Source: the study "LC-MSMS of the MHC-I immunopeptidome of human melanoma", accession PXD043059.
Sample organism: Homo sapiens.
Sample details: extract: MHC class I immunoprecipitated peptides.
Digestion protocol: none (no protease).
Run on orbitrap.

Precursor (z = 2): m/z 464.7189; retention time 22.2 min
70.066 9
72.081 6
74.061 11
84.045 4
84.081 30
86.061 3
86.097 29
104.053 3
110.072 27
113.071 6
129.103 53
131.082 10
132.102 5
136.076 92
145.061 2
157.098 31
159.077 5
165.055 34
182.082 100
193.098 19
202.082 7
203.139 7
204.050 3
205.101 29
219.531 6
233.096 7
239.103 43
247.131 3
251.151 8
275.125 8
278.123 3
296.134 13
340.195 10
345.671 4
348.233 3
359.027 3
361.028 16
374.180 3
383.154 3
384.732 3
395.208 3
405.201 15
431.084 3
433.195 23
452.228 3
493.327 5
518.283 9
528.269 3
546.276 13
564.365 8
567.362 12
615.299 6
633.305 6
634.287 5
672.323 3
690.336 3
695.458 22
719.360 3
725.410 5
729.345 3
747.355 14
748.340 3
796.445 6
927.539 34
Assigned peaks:
immonium V	72.081
immonium T	74.061
immonium H	110.072
immonium Y	136.076
y1	182.082
y2	239.103
b3-H2O	278.123
b3	296.134
b7 2+	345.671
b8 2+	374.180
b4	395.208
b5	452.228
y6-H2O	615.299
y6	633.305
b7-H2O	672.323
b7	690.336
a8	719.360
b8-H2O	729.345
b8	747.355
Best candidate: HASVGTHGY
Confidence: very strong
Next best: nothing close
Modifications: none
Monoisotopic mass: 927.4199 Da
Share of listed intensity explained: 40%
Bond coverage: 5 of 8
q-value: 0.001
Stretches of unproven order: H1-S3, T6-H7